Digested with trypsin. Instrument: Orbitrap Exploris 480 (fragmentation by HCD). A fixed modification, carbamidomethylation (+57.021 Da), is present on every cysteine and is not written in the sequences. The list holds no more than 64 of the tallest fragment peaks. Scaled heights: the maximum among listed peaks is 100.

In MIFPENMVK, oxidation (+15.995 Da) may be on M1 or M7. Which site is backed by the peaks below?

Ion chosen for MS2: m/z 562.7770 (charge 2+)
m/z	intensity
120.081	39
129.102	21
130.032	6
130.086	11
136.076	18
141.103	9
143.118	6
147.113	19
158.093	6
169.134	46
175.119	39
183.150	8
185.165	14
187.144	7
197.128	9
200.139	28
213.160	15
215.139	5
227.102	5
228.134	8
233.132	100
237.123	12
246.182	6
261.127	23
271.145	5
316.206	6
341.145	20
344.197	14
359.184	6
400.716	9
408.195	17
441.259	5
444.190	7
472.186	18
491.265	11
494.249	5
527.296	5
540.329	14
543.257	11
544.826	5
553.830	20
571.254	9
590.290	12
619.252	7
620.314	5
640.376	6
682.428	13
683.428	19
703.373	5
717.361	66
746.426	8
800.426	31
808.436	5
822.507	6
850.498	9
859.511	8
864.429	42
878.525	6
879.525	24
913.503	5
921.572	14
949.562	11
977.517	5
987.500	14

Fits M1, not M7: b2 at 261.127, y6 at 717.361 and y7 at 864.429. So it is M1: M[Oxidation]IFPENMVK.

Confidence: almost certain
Explained peaks: F immonium = 120.081 | y1-H2O = 129.102 | y1-NH3 = 130.086 | y1 = 147.113 | b2-CH4SO = 197.128 | a2 = 233.132 | y2 = 246.182 | b2 = 261.127 | int(PEN) = 341.145 | b3-CH4SO = 344.197 | y6++ = 359.184 | b3 = 408.195 | int(PENM) = 472.186 | y4 = 491.265 | int(PENMV) = 571.254 | y5 = 620.314 | y6 = 717.361 | y7 = 864.429 | y8 = 977.517